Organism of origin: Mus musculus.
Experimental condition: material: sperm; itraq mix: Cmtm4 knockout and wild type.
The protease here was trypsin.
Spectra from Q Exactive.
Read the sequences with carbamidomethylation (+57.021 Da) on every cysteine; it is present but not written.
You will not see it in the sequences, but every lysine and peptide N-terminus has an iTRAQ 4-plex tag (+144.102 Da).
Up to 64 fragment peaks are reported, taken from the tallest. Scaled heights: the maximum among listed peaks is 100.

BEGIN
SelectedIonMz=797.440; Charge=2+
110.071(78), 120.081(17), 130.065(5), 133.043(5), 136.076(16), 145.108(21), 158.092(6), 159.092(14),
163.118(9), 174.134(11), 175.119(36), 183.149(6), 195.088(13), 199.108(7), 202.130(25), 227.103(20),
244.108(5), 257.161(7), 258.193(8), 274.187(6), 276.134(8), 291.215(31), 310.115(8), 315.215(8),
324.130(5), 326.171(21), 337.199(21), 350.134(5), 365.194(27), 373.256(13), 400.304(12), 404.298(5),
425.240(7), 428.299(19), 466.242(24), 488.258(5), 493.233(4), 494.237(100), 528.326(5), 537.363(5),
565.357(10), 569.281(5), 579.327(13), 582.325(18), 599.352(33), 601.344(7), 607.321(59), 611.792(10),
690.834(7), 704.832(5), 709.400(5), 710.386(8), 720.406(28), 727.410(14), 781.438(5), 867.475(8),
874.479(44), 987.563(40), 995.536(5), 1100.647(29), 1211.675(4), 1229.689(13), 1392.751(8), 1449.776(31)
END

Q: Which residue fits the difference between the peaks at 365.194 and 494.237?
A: The two peaks differ by 129.043; this matches glutamate (E), residue mass 129.043.

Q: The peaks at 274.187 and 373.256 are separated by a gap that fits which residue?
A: The residue mass of valine (V) is 99.068, which matches the gap of 99.069.

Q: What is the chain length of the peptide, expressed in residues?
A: A total of 12 residues.

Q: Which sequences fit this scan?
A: GYELLFQPEVVR 0.99

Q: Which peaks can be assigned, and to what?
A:
494.24,b3
607.32,b4
874.48,y7
987.56,y8
175.12,y1
599.35,y5
1100.65,y9
720.41,b5
365.19,b2
202.13,b1
466.24,a3
145.11,intact tag
326.17,internal PEV
337.20,a2
227.10,internal PE
582.33,y5-17
120.08,immonium F
136.08,immonium Y
727.41,y6
373.26,y3
579.33,a4
1229.69,y10
174.13,a1
710.39,y6-17
1392.75,y11
276.13,internal FQ
867.48,b6
425.24,internal PEVV
257.16,y2-17
199.11,internal PE-28
274.19,y2
158.09,y1-17
709.40,y6-18
995.54,b7
1211.68,y10-18